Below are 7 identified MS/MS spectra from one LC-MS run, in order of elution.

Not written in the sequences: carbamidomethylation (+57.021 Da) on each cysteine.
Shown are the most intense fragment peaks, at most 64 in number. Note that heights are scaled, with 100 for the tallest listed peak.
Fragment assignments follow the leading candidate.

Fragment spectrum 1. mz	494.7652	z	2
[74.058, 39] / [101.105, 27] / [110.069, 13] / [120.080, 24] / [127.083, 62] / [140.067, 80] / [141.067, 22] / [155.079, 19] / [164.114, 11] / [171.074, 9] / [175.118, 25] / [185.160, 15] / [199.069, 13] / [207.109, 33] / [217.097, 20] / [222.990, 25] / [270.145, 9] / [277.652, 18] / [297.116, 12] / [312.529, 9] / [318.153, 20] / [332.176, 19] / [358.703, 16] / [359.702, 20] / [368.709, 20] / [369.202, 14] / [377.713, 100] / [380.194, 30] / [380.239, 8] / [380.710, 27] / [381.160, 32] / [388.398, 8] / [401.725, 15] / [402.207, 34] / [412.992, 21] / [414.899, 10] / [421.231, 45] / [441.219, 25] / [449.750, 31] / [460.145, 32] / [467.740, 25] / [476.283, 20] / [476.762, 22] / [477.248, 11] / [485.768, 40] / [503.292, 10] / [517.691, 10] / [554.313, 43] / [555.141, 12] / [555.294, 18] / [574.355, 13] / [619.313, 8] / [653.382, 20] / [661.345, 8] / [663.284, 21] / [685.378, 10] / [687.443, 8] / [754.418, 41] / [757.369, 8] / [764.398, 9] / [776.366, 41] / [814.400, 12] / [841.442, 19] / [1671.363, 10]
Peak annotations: 74.058 = immonium T, 110.069 = immonium H, 120.080 = immonium F, 175.118 = y1, 217.097 = b2-18, 277.652 = y4^2, 368.709 = y6-18^2, 369.202 = y6-17^2, 377.713 = y6^2, 380.194 = int. IHE, 421.231 = y7^2, 441.219 = y3, 485.768 = precursor-18^2, 554.313 = y4, 653.382 = y5, 685.378 = b6, 754.418 = y6, 814.400 = b7, 841.442 = y7
ID: FSTVIHER
Confidence: very high

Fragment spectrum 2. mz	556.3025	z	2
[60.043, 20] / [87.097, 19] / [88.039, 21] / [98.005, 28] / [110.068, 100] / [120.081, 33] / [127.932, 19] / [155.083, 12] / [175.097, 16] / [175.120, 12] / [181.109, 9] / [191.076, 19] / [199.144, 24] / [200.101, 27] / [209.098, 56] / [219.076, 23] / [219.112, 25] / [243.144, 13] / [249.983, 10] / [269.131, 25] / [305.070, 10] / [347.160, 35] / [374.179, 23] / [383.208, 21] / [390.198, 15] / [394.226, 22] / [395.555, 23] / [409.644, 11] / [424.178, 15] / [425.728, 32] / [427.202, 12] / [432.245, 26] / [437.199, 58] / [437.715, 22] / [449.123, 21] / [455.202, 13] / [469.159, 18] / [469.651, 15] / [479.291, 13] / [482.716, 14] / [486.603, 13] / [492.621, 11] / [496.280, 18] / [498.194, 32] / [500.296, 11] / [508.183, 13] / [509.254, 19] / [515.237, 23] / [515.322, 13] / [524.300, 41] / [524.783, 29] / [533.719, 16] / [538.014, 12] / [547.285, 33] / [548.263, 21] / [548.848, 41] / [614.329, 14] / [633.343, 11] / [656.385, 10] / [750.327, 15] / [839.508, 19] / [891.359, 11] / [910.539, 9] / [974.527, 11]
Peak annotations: 175.120 = y1, 181.109 = a2, 437.199 = b4-18, 455.202 = b4, 515.322 = y5, 839.508 = y9-64, 974.527 = y10
ID: HAM(ox)VAAGALVR
Confidence: high

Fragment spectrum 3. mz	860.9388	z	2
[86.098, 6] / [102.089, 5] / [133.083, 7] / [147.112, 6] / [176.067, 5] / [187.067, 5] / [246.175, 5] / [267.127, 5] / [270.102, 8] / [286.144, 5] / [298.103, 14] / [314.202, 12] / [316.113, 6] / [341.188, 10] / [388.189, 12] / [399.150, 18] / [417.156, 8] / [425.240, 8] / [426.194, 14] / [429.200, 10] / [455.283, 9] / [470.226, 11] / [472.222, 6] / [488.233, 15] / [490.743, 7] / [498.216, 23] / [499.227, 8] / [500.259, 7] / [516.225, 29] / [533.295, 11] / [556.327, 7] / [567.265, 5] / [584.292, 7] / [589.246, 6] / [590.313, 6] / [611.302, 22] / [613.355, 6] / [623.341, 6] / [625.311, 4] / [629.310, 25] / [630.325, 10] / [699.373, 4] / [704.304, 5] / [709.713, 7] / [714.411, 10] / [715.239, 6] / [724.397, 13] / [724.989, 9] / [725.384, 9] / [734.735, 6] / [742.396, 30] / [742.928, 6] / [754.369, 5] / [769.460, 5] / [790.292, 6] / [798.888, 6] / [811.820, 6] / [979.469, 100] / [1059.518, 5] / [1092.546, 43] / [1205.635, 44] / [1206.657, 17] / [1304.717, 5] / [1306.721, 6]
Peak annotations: 86.098 = immonium L/I, 147.112 = y1, 298.103 = b3-18, 316.113 = b3, 399.150 = b4-18, 417.156 = b4, 488.233 = a5, 498.216 = b5-18, 516.225 = b5, 533.295 = y5, 590.313 = y6, 611.302 = b6-18, 629.310 = b6, 724.397 = b7-18, 742.396 = b7, 979.469 = y9, 1092.546 = y10, 1205.635 = y11, 1304.717 = y12
ID: EGETVLLPEYGGTEVK
Confidence: very high

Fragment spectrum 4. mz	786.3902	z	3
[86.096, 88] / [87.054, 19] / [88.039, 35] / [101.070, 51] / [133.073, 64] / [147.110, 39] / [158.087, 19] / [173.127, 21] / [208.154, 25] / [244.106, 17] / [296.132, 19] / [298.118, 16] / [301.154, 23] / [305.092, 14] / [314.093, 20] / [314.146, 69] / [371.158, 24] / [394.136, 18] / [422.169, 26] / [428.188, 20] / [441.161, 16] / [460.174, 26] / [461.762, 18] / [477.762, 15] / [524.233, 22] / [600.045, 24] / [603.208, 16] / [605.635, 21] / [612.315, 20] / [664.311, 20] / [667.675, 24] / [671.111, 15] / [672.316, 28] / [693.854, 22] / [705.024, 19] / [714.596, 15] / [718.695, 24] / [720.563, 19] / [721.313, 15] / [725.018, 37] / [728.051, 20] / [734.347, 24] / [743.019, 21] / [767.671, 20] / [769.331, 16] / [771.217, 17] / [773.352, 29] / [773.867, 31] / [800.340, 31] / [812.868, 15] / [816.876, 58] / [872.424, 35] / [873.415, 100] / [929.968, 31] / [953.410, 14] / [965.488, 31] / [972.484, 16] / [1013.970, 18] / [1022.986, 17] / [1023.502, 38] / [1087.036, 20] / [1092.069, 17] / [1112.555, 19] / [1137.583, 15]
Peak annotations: 86.096 = immonium L/I, 87.054 = a1, 88.039 = immonium D, 101.070 = immonium Q, 147.110 = y1, 296.132 = b3-18, 305.092 = int. SGC, 314.146 = b3, 422.169 = y3, 428.188 = b4, 612.315 = b6, 672.316 = y5, 773.352 = y15^2, 816.876 = y16^2, 872.424 = y7, 873.415 = y17^2, 929.968 = y18^2, 965.488 = y19^2, 1013.970 = y20-17^2
ID: NAQNAILSGCSAGGLASILHCDK
Confidence: high

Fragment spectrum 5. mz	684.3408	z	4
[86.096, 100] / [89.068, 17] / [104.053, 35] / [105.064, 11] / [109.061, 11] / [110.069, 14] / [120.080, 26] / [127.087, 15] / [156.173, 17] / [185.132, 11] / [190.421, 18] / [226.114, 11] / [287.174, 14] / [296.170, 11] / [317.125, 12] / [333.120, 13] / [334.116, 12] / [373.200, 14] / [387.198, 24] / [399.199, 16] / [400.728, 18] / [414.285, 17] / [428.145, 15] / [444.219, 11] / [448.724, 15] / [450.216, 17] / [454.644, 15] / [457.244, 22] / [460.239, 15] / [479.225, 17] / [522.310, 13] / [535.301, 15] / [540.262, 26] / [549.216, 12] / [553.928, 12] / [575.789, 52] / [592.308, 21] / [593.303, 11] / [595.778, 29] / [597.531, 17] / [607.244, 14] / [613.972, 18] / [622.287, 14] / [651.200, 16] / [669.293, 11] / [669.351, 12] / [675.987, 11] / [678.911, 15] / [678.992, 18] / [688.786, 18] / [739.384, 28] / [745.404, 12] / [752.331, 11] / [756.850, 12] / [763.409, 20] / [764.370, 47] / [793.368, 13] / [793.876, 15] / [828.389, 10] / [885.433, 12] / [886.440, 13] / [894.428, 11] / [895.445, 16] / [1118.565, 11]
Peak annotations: 86.096 = immonium L/I, 104.053 = immonium M, 110.069 = immonium H, 120.080 = immonium F, 317.125 = int. MAN, 333.120 = int. CTA, 373.200 = b8-18^2, 450.216 = b5, 479.225 = y4, 540.262 = b11^2, 575.789 = b12^2, 592.308 = y5, 595.778 = b13-17^2, 739.384 = y6, 745.404 = b8-18, 763.409 = b8, 764.370 = y14^2, 828.389 = y16^2, 885.433 = y17^2, 886.440 = y7
ID: HTGPGILSMANAGPGTNGSQFFICTAK
Confidence: high

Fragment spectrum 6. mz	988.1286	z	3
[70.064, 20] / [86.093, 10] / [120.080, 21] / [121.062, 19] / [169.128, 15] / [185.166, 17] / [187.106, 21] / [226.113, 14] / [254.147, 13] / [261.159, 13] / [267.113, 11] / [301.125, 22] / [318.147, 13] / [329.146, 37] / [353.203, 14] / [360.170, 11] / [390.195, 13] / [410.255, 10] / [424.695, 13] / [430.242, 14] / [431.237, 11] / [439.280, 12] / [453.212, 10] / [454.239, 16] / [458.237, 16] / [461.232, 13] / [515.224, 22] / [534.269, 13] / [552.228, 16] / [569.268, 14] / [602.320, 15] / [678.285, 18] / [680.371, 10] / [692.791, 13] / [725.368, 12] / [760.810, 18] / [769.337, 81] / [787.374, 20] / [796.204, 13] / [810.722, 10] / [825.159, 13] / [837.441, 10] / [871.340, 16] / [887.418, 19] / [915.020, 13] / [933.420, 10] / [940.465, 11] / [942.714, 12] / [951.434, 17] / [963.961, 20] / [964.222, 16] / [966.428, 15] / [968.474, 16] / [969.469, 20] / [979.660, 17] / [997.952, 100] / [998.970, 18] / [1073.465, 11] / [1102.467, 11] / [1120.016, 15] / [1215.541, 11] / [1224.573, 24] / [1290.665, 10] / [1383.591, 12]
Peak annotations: 70.064 = immonium P, 120.080 = immonium F, 187.106 = a2, 254.147 = int. PVG, 329.146 = b3, 390.195 = y4, 458.237 = int. PVGGF, 461.232 = y5, 515.224 = b4, 534.269 = int. PGPQGP, 678.285 = y7, 725.368 = b6, 769.337 = y15^2, 940.465 = a8, 951.434 = b8-17, 968.474 = b8, 997.952 = y20^2, 1224.573 = y24^2, 1383.591 = y13
ID: DVNWPLGWPVGGFPGPQGPYYCGAGADK
Confidence: high

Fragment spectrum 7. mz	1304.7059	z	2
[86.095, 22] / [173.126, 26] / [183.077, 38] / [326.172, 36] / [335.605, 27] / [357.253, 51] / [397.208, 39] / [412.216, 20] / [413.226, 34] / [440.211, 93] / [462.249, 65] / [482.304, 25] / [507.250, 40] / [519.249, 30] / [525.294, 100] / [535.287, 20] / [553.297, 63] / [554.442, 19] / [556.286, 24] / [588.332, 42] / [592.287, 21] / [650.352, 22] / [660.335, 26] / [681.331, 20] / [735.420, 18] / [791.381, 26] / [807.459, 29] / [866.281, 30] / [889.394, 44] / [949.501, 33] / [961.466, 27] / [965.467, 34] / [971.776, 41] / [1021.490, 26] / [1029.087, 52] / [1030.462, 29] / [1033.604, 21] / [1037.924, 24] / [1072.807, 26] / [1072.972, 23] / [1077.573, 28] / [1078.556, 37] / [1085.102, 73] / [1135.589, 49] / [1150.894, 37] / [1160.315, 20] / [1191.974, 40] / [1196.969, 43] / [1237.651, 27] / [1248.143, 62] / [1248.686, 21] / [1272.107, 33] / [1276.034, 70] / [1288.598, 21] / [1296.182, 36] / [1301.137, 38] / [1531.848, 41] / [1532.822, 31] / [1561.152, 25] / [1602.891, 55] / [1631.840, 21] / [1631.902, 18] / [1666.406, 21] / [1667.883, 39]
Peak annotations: 86.095 = immonium L/I, 326.172 = b3, 357.253 = y3, 397.208 = int. PLDA, 412.216 = a4, 440.211 = b4, 535.287 = b5-18, 553.297 = b5, 650.352 = b6, 807.459 = y7, 949.501 = b9, 1077.573 = b11, 1085.102 = y21^2, 1248.143 = y24^2, 1296.182 = precursor-17^2, 1531.848 = y14, 1602.891 = y15, 1631.840 = b16
ID: IPDNLPLDAGAPLLCAGITVYSPLK
Confidence: high

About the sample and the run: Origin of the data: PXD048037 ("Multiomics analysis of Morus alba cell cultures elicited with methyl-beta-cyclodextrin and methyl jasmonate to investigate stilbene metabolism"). Species sampled: Morus alba. Experimental condition: material: suspension culture cells; extract: total protein, phenol extraction, tryptic digest. The digest was prepared with trypsin. MS instrument: 6550 iFunnel Q-TOF LC/MS | fragmentation: CID.